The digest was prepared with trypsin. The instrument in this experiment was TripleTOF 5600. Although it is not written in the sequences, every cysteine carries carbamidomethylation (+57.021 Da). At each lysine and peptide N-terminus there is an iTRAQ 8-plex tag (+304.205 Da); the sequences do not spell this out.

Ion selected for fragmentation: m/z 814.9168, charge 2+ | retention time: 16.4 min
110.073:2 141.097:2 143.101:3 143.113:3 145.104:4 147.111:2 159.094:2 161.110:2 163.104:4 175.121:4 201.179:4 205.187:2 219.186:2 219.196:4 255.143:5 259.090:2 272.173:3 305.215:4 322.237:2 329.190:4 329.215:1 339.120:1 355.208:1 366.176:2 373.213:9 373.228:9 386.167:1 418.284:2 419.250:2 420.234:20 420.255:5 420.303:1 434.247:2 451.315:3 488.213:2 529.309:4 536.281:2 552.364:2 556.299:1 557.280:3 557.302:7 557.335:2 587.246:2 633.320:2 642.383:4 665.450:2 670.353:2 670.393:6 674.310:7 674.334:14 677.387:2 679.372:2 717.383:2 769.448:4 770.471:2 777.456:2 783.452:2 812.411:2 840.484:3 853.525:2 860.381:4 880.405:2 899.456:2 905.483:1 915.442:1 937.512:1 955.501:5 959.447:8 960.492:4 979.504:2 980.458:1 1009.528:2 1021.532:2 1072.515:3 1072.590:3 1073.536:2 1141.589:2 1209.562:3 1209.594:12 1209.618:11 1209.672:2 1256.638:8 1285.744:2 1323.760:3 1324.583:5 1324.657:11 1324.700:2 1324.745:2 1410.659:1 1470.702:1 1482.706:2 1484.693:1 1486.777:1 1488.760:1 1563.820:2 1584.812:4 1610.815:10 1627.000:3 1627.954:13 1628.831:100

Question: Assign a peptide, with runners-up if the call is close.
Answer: DHIVADWDTPR [firm]

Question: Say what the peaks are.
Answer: 110.073 -> immonium H, 159.094 -> immonium W, 175.121 -> y1, 255.143 -> y2-NH3, 272.173 -> y2, 355.208 -> y3-H2O, 373.213 -> y3, 386.167 -> y6-H2O²⁺, 420.234 -> b1, 529.309 -> a2, 557.302 -> b2, 642.383 -> a3, 670.393 -> b3, 674.334 -> y5, 769.448 -> b4, 840.484 -> b5, 860.381 -> y7, 937.512 -> b6-H2O, 955.501 -> b6, 959.447 -> y8, 1141.589 -> b7, 1209.594 -> y10, 1256.638 -> b8, 1628.831 -> parent

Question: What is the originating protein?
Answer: (S)-2-hydroxy-acid oxidase (Ahy_A07g036955, A0A445CHH2), residues 352 to 362; number of other genes with the same peptide: 1.

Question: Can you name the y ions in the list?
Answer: y1, y2, y3, y5, y7, y8 and y10.

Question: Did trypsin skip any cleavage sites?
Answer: None present.